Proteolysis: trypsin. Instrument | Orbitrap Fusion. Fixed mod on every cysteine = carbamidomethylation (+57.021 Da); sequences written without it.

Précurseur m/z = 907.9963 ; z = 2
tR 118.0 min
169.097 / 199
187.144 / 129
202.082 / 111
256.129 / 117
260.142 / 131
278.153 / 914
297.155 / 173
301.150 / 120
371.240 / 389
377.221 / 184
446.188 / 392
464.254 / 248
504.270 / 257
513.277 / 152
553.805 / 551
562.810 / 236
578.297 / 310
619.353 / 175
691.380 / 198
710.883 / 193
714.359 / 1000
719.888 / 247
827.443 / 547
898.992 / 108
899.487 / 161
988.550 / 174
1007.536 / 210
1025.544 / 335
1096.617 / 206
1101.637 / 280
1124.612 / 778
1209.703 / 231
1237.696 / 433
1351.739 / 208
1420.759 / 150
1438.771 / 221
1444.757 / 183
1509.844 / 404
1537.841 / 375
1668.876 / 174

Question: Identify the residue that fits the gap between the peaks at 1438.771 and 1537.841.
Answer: It works out to 99.070, which fits valine (V) (residue mass 99.068).

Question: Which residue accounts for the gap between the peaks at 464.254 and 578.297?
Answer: Peak-to-peak difference 114.043; matches asparagine (N), residue mass 114.043.

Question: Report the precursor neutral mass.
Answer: Result 1813.978 Da; calc: (m/z − 1.00728) × 2.

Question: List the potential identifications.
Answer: TLRPMDLPTVINSVMK
Confidence: secure

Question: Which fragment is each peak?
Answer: 187.14 a2; 202.08 int NS; 260.14 y2-H2O; 278.15 y2; 301.15 int NSV; 371.24 b3; 377.22 y3; 464.25 y4; 504.27 b9-H2O²⁺; 513.28 b9²⁺; 553.81 b10-H2O²⁺; 562.81 b10²⁺; 578.30 y5; 619.35 b11²⁺; 691.38 y6; 710.88 b13-H2O²⁺; 714.36 b6; 719.89 b13²⁺; 827.44 b7; 898.99 p-H2O²⁺; 899.49 p-NH3²⁺; 988.55 y9; 1007.54 b9-H2O; 1025.54 b9; 1096.62 a10; 1101.64 y10; 1124.61 b10; 1209.70 a11; 1237.70 b11; 1351.74 b12; 1420.76 b13-H2O; 1438.77 b13; 1444.76 y13; 1509.84 a14; 1537.84 b14; 1668.88 b15